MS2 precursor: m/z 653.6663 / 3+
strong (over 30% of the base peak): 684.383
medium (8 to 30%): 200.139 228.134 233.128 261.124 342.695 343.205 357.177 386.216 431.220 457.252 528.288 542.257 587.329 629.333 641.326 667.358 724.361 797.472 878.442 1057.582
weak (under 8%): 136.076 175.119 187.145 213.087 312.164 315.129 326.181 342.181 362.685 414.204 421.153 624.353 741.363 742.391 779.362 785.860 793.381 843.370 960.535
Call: (+57.02)-VAEGQVTC(+57.02)PYLPPFPAR
Reliability: 75%
Measured neutral mass: 1957.977 Da
Ion assignments: 175.119 y1, 343.205 y3, 587.329 y5, 684.383 y6, 342.695 y6 2+, 797.472 y7, 960.535 y8, 1057.582 y9, 228.134 b2, 357.177 b3, 542.257 b5, 641.326 b6, 326.181 y3-NH3, 667.358 y6-NH3, 724.361 b7-H2O, 200.139 a2, 233.128 internal-PY-CO, 261.124 internal-PY, 315.129 internal-EGQ, 342.181 internal-PPF, 421.153 internal-C(+57.02)PY, 136.076 Y immonium

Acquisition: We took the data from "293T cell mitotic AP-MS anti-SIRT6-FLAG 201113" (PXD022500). The analysed material came from Homo sapiens. Sample conditions: strain: HEK293T; material: cells; treatment: paclitaxel (mitotic arrest); time: mitosis; medium: DMEM with 10% fetal bovine serum; extract: anti-FLAG immunoprecipitation, in-gel digest. Proteins were cut into peptides with trypsin. The instrument in this experiment was Q Exactive HF; ions were fragmented by HCD.